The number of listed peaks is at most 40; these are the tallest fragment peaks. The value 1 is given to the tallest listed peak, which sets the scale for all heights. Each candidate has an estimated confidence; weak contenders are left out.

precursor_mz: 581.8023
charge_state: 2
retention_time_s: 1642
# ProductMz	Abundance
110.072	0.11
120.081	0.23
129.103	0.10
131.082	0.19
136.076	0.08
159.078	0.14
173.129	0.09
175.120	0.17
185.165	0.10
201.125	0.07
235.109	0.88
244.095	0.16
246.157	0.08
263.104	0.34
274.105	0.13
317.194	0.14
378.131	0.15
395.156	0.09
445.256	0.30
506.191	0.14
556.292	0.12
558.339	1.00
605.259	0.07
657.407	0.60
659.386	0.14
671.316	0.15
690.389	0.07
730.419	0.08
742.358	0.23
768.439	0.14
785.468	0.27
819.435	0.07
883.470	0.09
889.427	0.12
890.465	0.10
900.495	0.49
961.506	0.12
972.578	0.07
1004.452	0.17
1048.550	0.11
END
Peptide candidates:
1. DFDQVLQAAR	0.99
Modified residues: none | Formula: C50H79N15O17 | Matched intensity: 66% | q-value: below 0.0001 | Protein's organism: Acididesulfobacillus acetoxydans | Neutral mass: 1161.590 Da
Peak assignments:
- immonium F, 120.081
- y1, 175.120
- a2, 235.109
- int. DQ, 244.095
- y2, 246.157
- b2, 263.104
- y3, 317.194
- b3, 378.131
- y4, 445.256
- b4, 506.191
- y5, 558.339
- b5, 605.259
- y6, 657.407
- y7-NH3, 768.439
- y7, 785.468
- y8-NH3, 883.470
- y8, 900.495
Likely co-fragmented peptide: SADFADAYFR, 2+, precursor 581.77. Ions: b2 159.078, b3 274.105, y4 556.292, y5 671.316, y6 742.358, y7 889.427, y8 1004.452

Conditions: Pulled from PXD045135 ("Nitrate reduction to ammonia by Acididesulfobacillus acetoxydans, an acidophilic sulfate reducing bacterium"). Source organism: Acididesulfobacillus acetoxydans. Experimental condition: strain: DSM 29876; material: cells; medium: anoxic basal medium with glycerol and yeast extract; time: mid-exponential phase; treatment: nitrate as electron acceptor (20 mM nitrate). Enzymatic digestion was performed using trypsin. MS/MS on Orbitrap Exploris 480, fragmentation by HCD.